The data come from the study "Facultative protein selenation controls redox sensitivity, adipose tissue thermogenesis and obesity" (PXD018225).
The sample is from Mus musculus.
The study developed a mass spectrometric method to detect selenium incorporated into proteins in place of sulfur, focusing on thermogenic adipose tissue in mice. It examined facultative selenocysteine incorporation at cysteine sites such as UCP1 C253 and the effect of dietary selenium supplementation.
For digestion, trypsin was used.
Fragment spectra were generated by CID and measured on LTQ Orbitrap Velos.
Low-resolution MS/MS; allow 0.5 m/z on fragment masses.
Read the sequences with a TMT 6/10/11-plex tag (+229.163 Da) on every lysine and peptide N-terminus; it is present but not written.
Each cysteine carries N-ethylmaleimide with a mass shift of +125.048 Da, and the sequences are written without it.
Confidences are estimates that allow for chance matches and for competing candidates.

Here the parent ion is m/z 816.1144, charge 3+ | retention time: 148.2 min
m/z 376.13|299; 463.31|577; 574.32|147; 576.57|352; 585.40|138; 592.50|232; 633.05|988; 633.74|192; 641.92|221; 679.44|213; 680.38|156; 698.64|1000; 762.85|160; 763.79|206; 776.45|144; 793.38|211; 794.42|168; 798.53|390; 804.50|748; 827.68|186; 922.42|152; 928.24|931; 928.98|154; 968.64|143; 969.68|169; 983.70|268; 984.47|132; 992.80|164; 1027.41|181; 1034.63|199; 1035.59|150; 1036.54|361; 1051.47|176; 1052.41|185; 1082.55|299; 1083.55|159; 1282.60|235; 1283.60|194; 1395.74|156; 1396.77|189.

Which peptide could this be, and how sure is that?
1. AIVDCIISIIEENSESK (confidence 0.99)

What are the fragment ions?
376.13 y(1), 463.31 y(2), 592.50 y(3), 679.44 y(4), 793.38 y(5), 922.42 y(6), 1051.47 y(7), 969.68 b(6), 1082.55 b(7), 585.40 b(8)^2, 1282.60 b(9), 641.92 b(9)^2, 1395.74 b(10), 698.64 b(10)^2, 762.85 b(11)^2, 827.68 b(12)^2, 928.24 b(14)^2, 992.80 b(15)^2, 776.45 y(5)-NH3, 576.57 b(8)-H2O^2, 633.05 b(9)-H2O^2, 983.70 b(15)-H2O^2, 1083.55 b(7) 13C, 1283.60 b(9) 13C

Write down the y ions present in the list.
y1, y2, y3, y4, y5, y6 and y7.

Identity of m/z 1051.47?
m/z: 1051.47 | Ion: y(7) | Description: the last 7 residues (EENSESK), charge 1+

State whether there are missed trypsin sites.
Missed cleavages: none.

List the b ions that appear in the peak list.
b6, b7, b8, b9, b10, b11, b12, b14 and b15.